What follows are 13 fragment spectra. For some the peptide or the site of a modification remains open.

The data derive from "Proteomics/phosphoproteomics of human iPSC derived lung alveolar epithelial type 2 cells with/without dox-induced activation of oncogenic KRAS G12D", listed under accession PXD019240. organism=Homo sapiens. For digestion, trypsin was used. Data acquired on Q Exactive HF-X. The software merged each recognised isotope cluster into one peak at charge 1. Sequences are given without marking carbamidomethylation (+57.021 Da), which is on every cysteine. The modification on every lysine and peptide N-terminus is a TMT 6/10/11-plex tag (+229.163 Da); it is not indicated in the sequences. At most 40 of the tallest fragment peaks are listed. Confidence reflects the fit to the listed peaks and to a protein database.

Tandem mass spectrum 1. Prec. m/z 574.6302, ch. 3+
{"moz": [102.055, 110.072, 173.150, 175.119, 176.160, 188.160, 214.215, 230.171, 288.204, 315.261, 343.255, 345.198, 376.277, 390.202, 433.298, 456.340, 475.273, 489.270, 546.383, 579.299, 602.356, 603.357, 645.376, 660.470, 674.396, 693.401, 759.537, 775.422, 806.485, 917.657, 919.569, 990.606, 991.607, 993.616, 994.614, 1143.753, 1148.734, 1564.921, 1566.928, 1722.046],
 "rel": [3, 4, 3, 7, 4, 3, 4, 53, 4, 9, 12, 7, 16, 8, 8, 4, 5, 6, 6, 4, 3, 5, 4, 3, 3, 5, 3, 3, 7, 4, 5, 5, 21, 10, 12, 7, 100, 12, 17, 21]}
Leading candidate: ASSLGEIDESSELR
Match probability: 0.90
Modified residues: only the fixed ones | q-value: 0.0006 | Protein match: Serine/threonine-protein kinase N2 (PKN2, Q16513) | Precursor neutral mass: 1720.869 Da
Peak annotations: 102.055 -> imm. E | 175.119 -> y1 | 230.171 -> tag ion | 288.204 -> y2 | 475.273 -> b3 | 645.376 -> b5

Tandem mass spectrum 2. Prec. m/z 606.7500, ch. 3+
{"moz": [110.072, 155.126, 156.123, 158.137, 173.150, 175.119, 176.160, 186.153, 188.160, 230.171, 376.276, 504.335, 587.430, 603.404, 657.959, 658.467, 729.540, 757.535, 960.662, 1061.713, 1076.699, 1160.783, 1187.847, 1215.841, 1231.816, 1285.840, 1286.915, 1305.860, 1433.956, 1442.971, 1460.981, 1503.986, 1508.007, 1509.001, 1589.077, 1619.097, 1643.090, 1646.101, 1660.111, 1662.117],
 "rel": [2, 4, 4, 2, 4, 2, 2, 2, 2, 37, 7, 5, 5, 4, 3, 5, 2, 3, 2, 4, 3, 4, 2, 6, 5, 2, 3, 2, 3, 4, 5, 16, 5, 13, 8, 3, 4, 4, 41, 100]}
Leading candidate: KAVTKVQK
Match probability: 0.99
Modified residues: only the fixed ones | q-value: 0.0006 | Protein match: Histone H2B type 2-F (H2BC18, Q5QNW6) | Precursor neutral mass: 1817.228 Da
Peak annotations: 230.171 -> tag ion | 376.276 -> y1 | 504.335 -> y2 | 587.430 -> b1 | 603.404 -> y3 | 657.959 -> b6++ | 658.467 -> b2 | 729.540 -> a3 | 757.535 -> b3 | 960.662 -> y4 | 1061.713 -> y5 | 1160.783 -> y6 | 1187.847 -> a5 | 1215.841 -> b5 | 1231.816 -> y7 | 1442.971 -> b7

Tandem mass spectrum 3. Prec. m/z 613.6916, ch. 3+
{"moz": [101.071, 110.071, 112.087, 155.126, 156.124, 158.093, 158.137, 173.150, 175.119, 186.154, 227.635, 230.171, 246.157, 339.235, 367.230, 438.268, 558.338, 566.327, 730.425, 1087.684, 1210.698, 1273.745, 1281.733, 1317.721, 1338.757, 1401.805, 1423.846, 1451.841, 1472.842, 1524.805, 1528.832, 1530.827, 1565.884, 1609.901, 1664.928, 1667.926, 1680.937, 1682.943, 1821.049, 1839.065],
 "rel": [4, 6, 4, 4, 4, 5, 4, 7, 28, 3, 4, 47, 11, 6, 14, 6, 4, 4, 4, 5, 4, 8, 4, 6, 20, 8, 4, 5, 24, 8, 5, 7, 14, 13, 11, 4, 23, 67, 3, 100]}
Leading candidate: HAQGEKTAGINVR
Match probability: 0.99
Modified residues: only the fixed ones | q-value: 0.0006 | Protein match: T-complex protein 1 subunit delta (CCT4, P50991) | Precursor neutral mass: 1838.053 Da
Peak annotations: 101.071 -> imm. Q | 110.071 -> imm. H | 112.087 -> imm. R-NH3 | 158.093 -> y1-NH3 | 175.119 -> y1 | 230.171 -> tag ion | 339.235 -> a1 | 367.230 -> b1 | 438.268 -> b2 | 558.338 -> y5 | 566.327 -> b3 | 730.425 -> y7 | 1087.684 -> y8 | 1210.698 -> b7 | 1273.745 -> y10 | 1281.733 -> b8 | 1338.757 -> b9 | 1401.805 -> y11 | 1423.846 -> a10 | 1451.841 -> b10 | 1472.842 -> y12 | 1565.884 -> b11 | 1839.065 -> precursor

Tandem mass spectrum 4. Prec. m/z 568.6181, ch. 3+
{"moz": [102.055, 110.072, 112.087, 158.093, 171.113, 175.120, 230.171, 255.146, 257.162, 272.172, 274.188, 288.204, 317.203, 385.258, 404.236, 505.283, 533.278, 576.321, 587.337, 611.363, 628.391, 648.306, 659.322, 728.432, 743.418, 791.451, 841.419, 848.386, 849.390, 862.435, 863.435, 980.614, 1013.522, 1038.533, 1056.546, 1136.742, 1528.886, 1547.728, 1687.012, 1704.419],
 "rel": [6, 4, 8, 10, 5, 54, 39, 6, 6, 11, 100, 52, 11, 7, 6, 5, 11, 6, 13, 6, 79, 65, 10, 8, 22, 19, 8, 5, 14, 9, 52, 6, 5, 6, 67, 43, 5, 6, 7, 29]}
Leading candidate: SSEDPTDDSRLPR
Match probability: 0.99
Modified residues: only the fixed ones | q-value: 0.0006 | Protein match: Optineurin (OPTN, Q96CV9) | Precursor neutral mass: 1702.832 Da
Peak annotations: 102.055 -> imm. E | 112.087 -> imm. R-NH3 | 158.093 -> y1-NH3 | 175.120 -> y1 | 230.171 -> tag ion | 255.146 -> y2-NH3 | 272.172 -> y2 | 317.203 -> b1 | 385.258 -> y3 | 404.236 -> b2 | 505.283 -> a3 | 533.278 -> b3 | 611.363 -> y5-NH3 | 628.391 -> y5 | 648.306 -> b4 | 743.418 -> y6 | 841.419 -> y7-NH3 | 1038.533 -> y9-H2O | 1056.546 -> y9

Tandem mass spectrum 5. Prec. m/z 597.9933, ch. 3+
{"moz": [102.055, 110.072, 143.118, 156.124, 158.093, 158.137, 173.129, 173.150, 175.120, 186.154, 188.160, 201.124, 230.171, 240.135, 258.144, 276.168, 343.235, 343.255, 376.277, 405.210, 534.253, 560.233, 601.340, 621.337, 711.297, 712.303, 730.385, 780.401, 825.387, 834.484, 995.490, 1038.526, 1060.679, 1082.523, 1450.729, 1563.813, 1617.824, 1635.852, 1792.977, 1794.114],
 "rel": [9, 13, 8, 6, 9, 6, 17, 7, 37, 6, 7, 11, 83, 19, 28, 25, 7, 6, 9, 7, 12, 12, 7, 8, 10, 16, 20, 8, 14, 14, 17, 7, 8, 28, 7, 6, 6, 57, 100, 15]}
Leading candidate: LEEEVEACKAR
Match probability: 0.90
Modified residues: only the fixed ones | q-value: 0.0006 | Protein match: Microtubule-actin cross-linking factor 1, isoforms 1/2/3/4/5 (MACF1, Q9UPN3) | Precursor neutral mass: 1790.958 Da
Peak annotations: 102.055 -> imm. E | 158.093 -> y1-NH3 | 175.120 -> y1 | 230.171 -> tag ion | 343.255 -> b1 | 601.340 -> b3 | 730.385 -> b4 | 834.484 -> y5

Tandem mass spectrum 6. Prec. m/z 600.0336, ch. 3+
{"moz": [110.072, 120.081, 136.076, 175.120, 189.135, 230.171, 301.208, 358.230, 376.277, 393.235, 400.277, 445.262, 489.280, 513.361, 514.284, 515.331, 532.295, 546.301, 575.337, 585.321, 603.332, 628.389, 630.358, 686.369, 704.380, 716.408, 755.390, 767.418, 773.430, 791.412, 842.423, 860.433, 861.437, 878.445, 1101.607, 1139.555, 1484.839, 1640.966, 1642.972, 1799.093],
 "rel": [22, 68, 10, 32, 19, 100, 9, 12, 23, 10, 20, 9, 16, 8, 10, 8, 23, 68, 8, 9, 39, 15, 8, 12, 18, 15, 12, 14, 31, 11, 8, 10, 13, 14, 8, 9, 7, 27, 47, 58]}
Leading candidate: YTMALQQKK
Match probability: 0.90
Modified residues: only the fixed ones | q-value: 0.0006 | Protein match: Anaphase-promoting complex subunit 7 (ANAPC7, Q9UJX3) | Precursor neutral mass: 1797.079 Da
Peak annotations: 136.076 -> imm. Y | 230.171 -> tag ion | 376.277 -> y1 | 393.235 -> b1

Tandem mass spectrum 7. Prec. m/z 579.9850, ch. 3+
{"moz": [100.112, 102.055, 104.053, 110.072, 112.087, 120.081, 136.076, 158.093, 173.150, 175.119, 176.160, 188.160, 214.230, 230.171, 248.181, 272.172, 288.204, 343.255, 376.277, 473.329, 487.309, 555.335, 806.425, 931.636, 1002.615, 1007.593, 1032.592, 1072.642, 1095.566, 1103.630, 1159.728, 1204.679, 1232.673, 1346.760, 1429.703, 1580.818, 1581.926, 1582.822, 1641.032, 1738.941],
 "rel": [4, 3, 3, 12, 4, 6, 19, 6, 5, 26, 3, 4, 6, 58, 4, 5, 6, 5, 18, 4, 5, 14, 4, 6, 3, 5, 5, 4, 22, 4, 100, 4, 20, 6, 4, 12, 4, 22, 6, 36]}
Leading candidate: GMKQEAELMSR
Match probability: 0.90
Modified residues: only the fixed ones | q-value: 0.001 | Protein match: Multiple PDZ domain protein (MPDZ, O75970) | Precursor neutral mass: 1736.933 Da
Peak annotations: 102.055 -> imm. E | 104.053 -> imm. M | 112.087 -> imm. R-NH3 | 158.093 -> y1-NH3 | 175.119 -> y1 | 230.171 -> tag ion | 1032.592 -> b5 | 1103.630 -> b6 | 1204.679 -> a7 | 1232.673 -> b7

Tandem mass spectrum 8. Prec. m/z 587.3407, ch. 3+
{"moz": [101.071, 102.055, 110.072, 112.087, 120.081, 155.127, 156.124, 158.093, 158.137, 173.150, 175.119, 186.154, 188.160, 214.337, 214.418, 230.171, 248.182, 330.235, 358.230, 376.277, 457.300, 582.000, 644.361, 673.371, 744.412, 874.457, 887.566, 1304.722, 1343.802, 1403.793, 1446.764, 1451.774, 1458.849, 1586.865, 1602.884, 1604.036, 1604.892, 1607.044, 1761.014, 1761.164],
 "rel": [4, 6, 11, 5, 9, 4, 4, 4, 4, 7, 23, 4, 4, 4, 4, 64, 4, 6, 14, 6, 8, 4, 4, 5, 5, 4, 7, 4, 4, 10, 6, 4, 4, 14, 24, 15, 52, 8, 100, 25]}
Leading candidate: QVESAELKNQR
Match probability: 0.99
Modified residues: only the fixed ones | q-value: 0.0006 | Protein match: Mitotic spindle assembly checkpoint protein MAD1 (MAD1L1, Q9Y6D9) | Precursor neutral mass: 1759.000 Da
Peak annotations: 101.071 -> imm. Q | 102.055 -> imm. E | 112.087 -> imm. R-NH3 | 158.093 -> y1-NH3 | 175.119 -> y1 | 230.171 -> tag ion | 330.235 -> a1 | 358.230 -> b1 | 457.300 -> b2 | 673.371 -> b4 | 744.412 -> b5 | 887.566 -> y5 | 1343.802 -> b8

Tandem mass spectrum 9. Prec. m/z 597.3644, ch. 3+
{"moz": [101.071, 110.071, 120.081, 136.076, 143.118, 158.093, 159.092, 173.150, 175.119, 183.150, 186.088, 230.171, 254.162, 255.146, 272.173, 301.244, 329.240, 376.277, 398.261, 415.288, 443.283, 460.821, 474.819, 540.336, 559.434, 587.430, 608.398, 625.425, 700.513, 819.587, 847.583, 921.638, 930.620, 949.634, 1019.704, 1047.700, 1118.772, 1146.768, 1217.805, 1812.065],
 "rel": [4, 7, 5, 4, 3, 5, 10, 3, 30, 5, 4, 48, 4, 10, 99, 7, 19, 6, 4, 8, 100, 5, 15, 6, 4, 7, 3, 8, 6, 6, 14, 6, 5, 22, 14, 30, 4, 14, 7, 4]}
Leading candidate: KLFTVVAWDPR
Match probability: 0.99
Modified residues: only the fixed ones | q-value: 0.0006 | Protein match: Serine hydrolase BPHL (BPHL, Q86WA6) | Precursor neutral mass: 1789.071 Da
Peak annotations: 120.081 -> imm. F | 158.093 -> y1-NH3 | 159.092 -> imm. W | 175.119 -> y1 | 230.171 -> tag ion | 254.162 -> y2-H2O | 255.146 -> y2-NH3 | 272.173 -> y2 | 415.288 -> b3-H2O++ | 474.819 -> b4++ | 559.434 -> a1 | 587.430 -> b1 | 700.513 -> b2 | 819.587 -> a3 | 847.583 -> b3 | 930.620 -> b4-H2O | 1019.704 -> a5 | 1047.700 -> b5 | 1118.772 -> a6 | 1146.768 -> b6 | 1217.805 -> b7

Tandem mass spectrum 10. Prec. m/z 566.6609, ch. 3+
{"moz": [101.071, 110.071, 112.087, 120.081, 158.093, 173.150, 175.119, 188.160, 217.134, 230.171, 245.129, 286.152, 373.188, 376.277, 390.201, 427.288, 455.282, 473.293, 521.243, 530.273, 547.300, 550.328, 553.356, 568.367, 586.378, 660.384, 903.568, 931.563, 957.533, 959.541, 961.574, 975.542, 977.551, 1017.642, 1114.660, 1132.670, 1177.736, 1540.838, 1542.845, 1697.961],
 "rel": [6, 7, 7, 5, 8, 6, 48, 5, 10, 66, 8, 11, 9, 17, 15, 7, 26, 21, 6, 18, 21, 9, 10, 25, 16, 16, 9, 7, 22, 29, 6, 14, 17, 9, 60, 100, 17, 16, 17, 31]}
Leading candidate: CMPEAFKK
Match probability: 0.90
Modified residues: only the fixed ones | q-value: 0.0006 | Protein match: Ubiquitin carboxyl-terminal hydrolase 24 (USP24, Q9UPU5) | Precursor neutral mass: 1696.961 Da
Peak annotations: 120.081 -> imm. F | 230.171 -> tag ion | 376.277 -> y1 | 390.201 -> b1 | 521.243 -> b2 | 1177.736 -> y6 | 1697.961 -> precursor

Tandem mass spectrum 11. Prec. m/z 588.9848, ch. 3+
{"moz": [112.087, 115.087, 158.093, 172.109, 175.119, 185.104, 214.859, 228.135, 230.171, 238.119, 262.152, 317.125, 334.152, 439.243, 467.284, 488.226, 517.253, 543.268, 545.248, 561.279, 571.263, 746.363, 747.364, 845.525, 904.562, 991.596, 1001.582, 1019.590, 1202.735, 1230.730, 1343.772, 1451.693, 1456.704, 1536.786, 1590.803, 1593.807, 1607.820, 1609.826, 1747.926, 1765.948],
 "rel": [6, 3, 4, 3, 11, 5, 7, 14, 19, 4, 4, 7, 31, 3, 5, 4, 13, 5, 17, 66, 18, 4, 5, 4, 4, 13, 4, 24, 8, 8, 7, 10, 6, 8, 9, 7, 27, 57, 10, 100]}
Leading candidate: SGKNSSPINCSR
Match probability: 0.90
Modified residues: only the fixed ones | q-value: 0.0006 | Protein match: ETS-related transcription factor Elf-2 (ELF2, Q15723) | Precursor neutral mass: 1763.933 Da
Peak annotations: 112.087 -> imm. R-NH3 | 158.093 -> y1-NH3 | 175.119 -> y1 | 230.171 -> tag ion | 262.152 -> y2 | 746.363 -> y6 | 845.525 -> b4 | 991.596 -> a6 | 1001.582 -> b6-H2O | 1019.590 -> b6 | 1343.772 -> b9

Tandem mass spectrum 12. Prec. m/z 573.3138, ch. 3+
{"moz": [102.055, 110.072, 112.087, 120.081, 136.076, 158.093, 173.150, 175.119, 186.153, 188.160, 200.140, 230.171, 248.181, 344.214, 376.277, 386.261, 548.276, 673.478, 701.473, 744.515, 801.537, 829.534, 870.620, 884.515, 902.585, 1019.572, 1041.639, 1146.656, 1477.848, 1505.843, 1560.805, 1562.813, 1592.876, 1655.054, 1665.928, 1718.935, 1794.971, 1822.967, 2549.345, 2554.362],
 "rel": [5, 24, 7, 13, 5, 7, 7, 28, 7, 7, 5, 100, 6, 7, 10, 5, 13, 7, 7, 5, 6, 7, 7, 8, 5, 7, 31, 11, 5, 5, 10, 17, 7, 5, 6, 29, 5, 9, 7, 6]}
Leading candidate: SGASSFGEKFSR
Match probability: 0.60
Precursor neutral mass: 1716.920 Da
Peak annotations: 102.055 -> imm. E | 112.087 -> imm. R-NH3 | 120.081 -> imm. F | 158.093 -> y1-NH3 | 175.119 -> y1 | 230.171 -> tag ion

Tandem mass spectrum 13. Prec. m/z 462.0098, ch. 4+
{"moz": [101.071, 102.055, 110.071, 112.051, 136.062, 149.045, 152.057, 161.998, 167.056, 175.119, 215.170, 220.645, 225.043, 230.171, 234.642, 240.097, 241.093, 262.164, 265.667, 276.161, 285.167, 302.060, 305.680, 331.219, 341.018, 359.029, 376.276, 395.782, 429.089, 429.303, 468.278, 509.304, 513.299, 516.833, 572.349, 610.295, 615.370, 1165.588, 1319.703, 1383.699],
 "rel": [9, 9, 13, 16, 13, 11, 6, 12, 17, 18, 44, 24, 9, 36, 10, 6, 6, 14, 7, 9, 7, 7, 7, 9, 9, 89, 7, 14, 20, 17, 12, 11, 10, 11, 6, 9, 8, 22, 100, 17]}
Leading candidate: THTMQQTKQQR
Match probability: 0.90
Modified residues: only the fixed ones | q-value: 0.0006 | Protein match: Oxidation resistance protein 1 (OXR1, Q8N573) | Precursor neutral mass: 1844.010 Da
Peak annotations: 101.071 -> imm. Q | 110.071 -> imm. H | 175.119 -> y1 | 230.171 -> tag ion | 234.642 -> b2++ | 276.161 -> b3-H2O++ | 285.167 -> b3++ | 331.219 -> b1 | 468.278 -> b2 | 509.304 -> y6++